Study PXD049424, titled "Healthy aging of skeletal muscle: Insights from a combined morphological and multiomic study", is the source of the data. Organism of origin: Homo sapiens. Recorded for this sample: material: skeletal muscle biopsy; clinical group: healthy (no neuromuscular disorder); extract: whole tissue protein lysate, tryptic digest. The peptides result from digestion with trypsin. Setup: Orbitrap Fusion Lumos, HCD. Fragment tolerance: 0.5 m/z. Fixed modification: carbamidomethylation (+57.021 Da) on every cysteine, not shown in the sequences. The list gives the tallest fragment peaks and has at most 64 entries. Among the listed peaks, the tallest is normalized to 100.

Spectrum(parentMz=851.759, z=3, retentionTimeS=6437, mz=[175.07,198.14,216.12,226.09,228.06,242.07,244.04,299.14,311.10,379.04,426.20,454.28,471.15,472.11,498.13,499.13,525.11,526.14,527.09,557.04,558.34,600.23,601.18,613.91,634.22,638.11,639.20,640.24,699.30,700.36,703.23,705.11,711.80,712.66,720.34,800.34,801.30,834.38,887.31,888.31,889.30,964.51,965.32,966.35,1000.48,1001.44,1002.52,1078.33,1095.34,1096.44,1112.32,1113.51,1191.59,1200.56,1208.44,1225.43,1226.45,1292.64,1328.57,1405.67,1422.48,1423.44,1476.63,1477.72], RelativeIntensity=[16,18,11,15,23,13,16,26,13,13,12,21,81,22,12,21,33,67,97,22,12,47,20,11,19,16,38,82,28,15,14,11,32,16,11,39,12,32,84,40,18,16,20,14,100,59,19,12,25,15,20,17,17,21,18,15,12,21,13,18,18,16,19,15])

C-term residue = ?
Residue: arginine (R).

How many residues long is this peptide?
A total of 23 residues.

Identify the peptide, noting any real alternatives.
QSSANYAENFIQSIISTVEPAQR (prob. 99%)

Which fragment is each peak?
175.07 -> y1 +R | 471.15 -> y4 +PAQ | 600.23 -> y5 +E | 699.30 -> y6 +V | 800.34 -> y7 +T | 887.31 -> y8 +S | 1000.48 -> y9 +I | 1113.51 -> y10 +I | 1200.56 -> y11 +S | 1328.57 -> y12 +Q | 216.12 -> b2 +QS | 965.32 -> b9 | 1112.32 -> b10 +F | 1225.43 -> b11 +I | 834.38 -> b15 2+ | 634.22 -> b6-NH3 | 1095.34 -> b10-NH3 | 1208.44 -> b11-NH3 | 711.80 -> b13-H2O 2+ | 472.11 -> y4 isotope | 601.18 -> y5 isotope | 700.36 -> y6 isotope | 801.30 -> y7 isotope | 888.31 -> y8 isotope | 966.35 -> b9 isotope | 1001.44 -> y9 isotope | 1096.44 -> b10-NH3 isotope | 1226.45 -> b11 isotope

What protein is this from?
Phosphoglucomutase-1 (PGM1, P36871), residues 30 to 52.

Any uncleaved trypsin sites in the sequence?
It has none.

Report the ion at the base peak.
That's y9 at m/z 1000.48, in other words the last 9 residues (ISTVEPAQR), charge 1+.